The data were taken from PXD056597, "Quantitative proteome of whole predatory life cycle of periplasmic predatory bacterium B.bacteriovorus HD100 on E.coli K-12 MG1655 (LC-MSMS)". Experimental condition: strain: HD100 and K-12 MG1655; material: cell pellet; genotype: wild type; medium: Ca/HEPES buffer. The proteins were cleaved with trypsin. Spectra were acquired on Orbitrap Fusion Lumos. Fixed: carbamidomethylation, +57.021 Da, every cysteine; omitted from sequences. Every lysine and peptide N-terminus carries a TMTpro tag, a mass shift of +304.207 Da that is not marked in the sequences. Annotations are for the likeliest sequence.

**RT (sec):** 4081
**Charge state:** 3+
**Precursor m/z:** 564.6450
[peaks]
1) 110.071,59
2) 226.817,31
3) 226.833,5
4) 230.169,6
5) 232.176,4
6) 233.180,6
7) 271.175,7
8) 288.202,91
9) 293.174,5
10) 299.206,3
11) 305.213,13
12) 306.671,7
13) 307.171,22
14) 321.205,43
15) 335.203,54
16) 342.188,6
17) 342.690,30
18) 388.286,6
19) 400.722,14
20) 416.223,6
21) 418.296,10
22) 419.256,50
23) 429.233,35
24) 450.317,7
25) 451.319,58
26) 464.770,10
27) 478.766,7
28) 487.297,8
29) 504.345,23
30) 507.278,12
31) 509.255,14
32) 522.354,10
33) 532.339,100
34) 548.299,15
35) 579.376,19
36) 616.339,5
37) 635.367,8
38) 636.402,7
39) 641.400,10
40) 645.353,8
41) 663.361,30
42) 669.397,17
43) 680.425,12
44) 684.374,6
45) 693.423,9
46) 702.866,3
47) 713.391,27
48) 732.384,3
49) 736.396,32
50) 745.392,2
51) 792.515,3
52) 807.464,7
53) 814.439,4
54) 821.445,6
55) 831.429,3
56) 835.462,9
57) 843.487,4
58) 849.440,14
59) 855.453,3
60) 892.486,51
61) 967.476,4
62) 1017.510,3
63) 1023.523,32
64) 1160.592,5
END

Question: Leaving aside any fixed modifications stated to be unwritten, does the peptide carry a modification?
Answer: No, none to report.

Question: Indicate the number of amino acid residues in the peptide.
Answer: 12 amino acid residues.

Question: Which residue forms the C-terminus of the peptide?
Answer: The residue is arginine (R).

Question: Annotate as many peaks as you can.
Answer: 532.339 b2; 288.202 y2; 110.071 immonium H; 335.203 b3^2+; 892.486 y8; 419.256 b1; 429.233 b5^2+; 1023.523 y9; 736.396 y6; 504.345 a2; 669.397 b3; 400.722 b4^2+; 305.213 intact tag; 507.278 b7^2+; 641.400 a3; 835.462 y7; 645.353 b9^2+; 478.766 b6^2+; 271.175 y2-17; 1160.592 y10; 702.866 b10^2+

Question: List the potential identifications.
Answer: NLHMGVGLYDIR
ID confidence: secure, 99%
Close rivals: none close
Further peaks fit a co-eluting peptide: LFAGNATPELAQR (3+, m/z 564.65): 487.297 y4; 616.339 y5; 636.402 b3; 693.423 b4; 713.391 y6; 807.464 b5; 814.439 y7